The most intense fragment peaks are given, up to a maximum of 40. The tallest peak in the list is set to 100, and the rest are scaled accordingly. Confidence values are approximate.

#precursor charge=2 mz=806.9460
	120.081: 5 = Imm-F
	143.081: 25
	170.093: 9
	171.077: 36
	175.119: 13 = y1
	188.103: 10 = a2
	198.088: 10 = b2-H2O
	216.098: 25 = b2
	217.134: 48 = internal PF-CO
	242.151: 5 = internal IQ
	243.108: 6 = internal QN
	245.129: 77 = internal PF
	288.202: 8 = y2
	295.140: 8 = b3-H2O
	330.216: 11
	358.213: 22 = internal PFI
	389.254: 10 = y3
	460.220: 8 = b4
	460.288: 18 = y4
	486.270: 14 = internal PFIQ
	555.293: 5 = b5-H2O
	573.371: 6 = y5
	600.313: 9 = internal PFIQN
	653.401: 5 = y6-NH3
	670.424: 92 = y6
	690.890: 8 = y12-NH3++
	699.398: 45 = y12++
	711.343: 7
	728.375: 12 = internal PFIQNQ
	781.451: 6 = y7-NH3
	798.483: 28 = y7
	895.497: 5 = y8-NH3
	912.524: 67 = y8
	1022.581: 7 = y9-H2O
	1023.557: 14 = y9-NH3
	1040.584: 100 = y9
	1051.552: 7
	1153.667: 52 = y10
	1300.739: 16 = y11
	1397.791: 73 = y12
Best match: (cam)-GTPFIQNQPIATLR (moderate)
Measured neutral mass: 1611.877 Da

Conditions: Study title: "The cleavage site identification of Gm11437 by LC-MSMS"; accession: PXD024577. Organism(s): Mus musculus. Sample details: strain: Sf9 cells; material: purified protein from culture medium (gel band); genotype: expression of mouse Gm11437-FLAG-His; extract: in-gel digestion. The proteins had been digested by trypsin. Recorded on Q Exactive.